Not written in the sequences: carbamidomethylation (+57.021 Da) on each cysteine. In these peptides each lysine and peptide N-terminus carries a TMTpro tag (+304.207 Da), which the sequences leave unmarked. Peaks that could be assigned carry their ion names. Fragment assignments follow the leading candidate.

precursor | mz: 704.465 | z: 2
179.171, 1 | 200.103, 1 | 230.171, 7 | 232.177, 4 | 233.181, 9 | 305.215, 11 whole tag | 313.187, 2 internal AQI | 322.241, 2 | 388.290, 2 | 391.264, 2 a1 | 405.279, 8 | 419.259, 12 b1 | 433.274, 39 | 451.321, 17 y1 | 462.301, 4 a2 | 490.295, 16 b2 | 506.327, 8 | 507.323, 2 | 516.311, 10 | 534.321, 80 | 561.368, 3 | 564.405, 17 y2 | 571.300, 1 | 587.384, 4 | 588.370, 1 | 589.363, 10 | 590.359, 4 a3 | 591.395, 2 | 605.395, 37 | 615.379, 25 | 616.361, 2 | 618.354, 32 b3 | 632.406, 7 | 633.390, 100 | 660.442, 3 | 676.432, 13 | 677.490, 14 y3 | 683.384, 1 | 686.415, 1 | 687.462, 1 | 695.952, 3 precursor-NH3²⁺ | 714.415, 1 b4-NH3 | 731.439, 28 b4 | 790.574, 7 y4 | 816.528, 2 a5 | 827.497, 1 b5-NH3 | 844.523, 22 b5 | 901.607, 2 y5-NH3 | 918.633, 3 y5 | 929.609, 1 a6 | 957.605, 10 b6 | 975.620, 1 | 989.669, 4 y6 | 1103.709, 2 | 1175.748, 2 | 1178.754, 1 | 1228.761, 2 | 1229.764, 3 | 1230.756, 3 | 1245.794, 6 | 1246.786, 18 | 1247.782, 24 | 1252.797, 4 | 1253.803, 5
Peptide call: NAQIILK, 99%
Modifications: only the fixed ones | Monoisotopic mass: 1406.9106 Da | Matched intensity: 32% | Bond coverage: 6 of 6 | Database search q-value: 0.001 | Source protein: Integrin alpha-2 (ITGA2, P17301) | Taxon: Homo sapiens | Order taken from the database: none

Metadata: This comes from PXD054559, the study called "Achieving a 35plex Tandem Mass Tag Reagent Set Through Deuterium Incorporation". Sample organism: Homo sapiens. Conditions of this sample: material: cells. Digestion was done with trypsin. Acquired with HCD fragmentation.